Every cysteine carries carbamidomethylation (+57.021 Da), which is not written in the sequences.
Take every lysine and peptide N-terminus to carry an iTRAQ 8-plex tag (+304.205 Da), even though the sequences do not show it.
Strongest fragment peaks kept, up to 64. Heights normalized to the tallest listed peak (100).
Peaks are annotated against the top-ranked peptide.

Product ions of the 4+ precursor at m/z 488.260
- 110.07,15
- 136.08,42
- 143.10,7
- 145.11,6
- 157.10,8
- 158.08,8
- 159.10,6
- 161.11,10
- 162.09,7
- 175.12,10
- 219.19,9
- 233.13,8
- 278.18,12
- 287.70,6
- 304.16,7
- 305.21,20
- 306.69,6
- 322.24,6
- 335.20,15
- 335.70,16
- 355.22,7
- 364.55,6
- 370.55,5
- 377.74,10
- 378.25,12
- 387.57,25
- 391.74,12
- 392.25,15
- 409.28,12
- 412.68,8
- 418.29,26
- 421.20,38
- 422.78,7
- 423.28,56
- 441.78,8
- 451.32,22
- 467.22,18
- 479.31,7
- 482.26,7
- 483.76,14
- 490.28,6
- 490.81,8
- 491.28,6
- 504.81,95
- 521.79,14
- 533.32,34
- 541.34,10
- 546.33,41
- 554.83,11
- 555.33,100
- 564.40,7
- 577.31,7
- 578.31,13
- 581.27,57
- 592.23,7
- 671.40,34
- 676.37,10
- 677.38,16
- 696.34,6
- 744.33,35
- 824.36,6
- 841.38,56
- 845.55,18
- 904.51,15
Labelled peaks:
y1 +R	175.12
y2 +E	304.16
y3 +Y	467.22
y4 +N	581.27
y5 +Y	744.33
y6 +P	841.38
y6²⁺	421.20
b2²⁺ +RI	287.70
b5 +SAL	845.55
b5²⁺	423.28
b6²⁺ +Y	504.81
b7²⁺ +T	555.33
y6-NH3	824.36
y6-NH3²⁺	412.68
b7-H2O²⁺	546.33
precursor-H2O⁴⁺	483.76
immonium Y	136.08
whole tag	305.21
Top hit: RISALYTPYNYER (prob. 0.90)
Mods: only the fixed ones | Explained intensity: 55% | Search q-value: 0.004 | Neutral mass: 1949.011 Da | Order not fixed by the main ion series: R1-I2, S3-L5

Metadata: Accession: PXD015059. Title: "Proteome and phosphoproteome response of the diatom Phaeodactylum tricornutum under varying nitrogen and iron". The sample material stems from Phaeodactylum tricornutum. The sample: material: cells. The proteins were cleaved with trypsin. The mass spectrometer was LTQ Orbitrap Velos.